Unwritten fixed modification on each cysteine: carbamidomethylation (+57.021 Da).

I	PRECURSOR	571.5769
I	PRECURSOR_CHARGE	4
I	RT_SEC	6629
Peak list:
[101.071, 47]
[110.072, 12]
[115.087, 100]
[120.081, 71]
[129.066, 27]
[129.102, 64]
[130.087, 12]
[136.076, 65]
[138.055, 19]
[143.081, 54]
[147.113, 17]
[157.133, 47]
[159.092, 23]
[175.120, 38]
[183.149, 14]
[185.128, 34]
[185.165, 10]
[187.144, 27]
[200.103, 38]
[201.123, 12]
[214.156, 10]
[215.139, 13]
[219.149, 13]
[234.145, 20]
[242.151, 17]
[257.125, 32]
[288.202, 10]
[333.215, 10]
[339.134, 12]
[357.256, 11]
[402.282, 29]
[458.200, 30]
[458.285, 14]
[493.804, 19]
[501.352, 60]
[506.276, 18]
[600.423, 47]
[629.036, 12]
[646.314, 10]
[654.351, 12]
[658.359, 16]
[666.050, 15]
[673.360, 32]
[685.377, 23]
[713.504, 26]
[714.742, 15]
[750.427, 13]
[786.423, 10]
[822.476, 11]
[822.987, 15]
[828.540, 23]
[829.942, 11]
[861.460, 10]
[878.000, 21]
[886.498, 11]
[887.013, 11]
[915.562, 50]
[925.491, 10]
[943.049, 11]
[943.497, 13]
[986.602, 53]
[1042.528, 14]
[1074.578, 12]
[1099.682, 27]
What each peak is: 175.12 [y1 +R] | 402.28 [y3 +KV] | 501.35 [y4 +V] | 600.42 [y5 +V] | 713.50 [y6 +L] | 357.26 [y6^2+] | 915.56 [y8 +SD] | 458.29 [y8^2+] | 986.60 [y9 +A] | 493.80 [y9^2+] | 1099.68 [y10 +L] | 822.48 [y15^2+] | 943.05 [y17^2+ +IQ] | 629.04 [y17^3+] | 143.08 [b2 +AA] | 200.10 [b3 +G] | 878.00 [y16-17^2+] | 115.09 [a2] | 129.07 [int AG] | 157.13 [int LA-28] | 185.13 [int LA] | 214.16 [int QI-28] | 242.15 [int QI] | 257.13 [int GAQ] | 101.07 [imm(Q)]
Suggested sequence: AAGAQIQGMKEVLASDLVVKVR (0.99)
Formula: C99H175N29O30S
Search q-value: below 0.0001
Observed mass: 2282.278 Da

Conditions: Sample: Mus musculus. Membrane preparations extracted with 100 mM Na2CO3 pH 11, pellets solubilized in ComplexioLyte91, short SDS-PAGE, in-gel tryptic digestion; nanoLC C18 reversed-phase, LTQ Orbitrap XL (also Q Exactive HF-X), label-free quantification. Recorded for this sample: genotype: wild type; material: heart; extract: integral membrane fraction (carbonate-extracted); time: adult. The enzyme used for digestion was trypsin.